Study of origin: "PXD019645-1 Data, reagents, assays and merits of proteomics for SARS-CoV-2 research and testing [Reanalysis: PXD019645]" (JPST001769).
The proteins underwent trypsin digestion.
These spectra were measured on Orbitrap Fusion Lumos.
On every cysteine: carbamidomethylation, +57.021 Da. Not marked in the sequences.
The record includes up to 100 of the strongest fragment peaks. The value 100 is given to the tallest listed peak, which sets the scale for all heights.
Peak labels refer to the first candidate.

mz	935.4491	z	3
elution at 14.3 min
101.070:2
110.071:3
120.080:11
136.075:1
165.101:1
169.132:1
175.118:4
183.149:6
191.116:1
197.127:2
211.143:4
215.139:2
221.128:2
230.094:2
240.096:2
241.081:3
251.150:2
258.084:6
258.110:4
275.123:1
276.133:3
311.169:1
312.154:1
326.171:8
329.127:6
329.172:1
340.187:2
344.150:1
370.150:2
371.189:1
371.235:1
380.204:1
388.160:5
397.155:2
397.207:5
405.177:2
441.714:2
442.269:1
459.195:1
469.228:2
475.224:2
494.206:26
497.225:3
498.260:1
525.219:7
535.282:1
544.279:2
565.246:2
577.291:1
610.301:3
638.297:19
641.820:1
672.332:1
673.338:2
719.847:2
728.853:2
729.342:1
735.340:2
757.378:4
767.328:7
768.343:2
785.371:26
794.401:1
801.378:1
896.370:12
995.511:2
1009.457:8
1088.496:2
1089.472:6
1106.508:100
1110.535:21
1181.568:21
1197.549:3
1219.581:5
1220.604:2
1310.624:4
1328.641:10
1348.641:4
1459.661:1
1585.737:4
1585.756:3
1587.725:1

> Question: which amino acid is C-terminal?
The residue is arginine (R).

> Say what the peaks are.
[(175.118, "y(1)"), (475.224, "y(4)"), (767.328, "y(6)"), (896.370, "y(7)"), (1009.457, "y(8)"), (1106.508, "y(9)"), (1219.581, "y(10)"), (610.301, "y(10)++"), (1348.641, "y(11)"), (388.160, "b(3)"), (525.219, "b(4)"), (638.297, "b(5)"), (785.371, "b(6)"), (441.714, "b(7)++"), (995.511, "b(8)"), (498.260, "b(8)++"), (1110.535, "b(9)"), (1181.568, "b(10)"), (1328.641, "b(11)"), (728.853, "b(12)++"), (1585.737, "b(13)"), (344.150, "y(3)-NH3"), (1088.496, "y(9)-H2O"), (1089.472, "y(9)-NH3"), (1459.661, "y(12)-NH3"), (370.150, "b(3)-H2O"), (1310.624, "b(11)-H2O"), (719.847, "b(12)-H2O++"), (497.225, "a(4)"), (757.378, "a(6)"), (183.149, "int. PL-CO"), (211.143, "int. PL"), (251.150, "int. HL"), (275.123, "int. HH"), (276.133, "int. FQ"), (326.171, "int. PLD"), (340.187, "int. EIP"), (371.189, "int. QEI"), (397.207, "int. PLDA"), (405.177, "int. FQE"), (469.228, "int. PLEE"), (544.279, "int. PLDAF"), (672.332, "int. PLDAFQ"), (101.070, "Q immonium"), (110.071, "H immonium"), (120.080, "F immonium"), (136.075, "Y immonium")]

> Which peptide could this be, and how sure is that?
- SYHHLFPLDAFQEIPLEEYNGER	0.99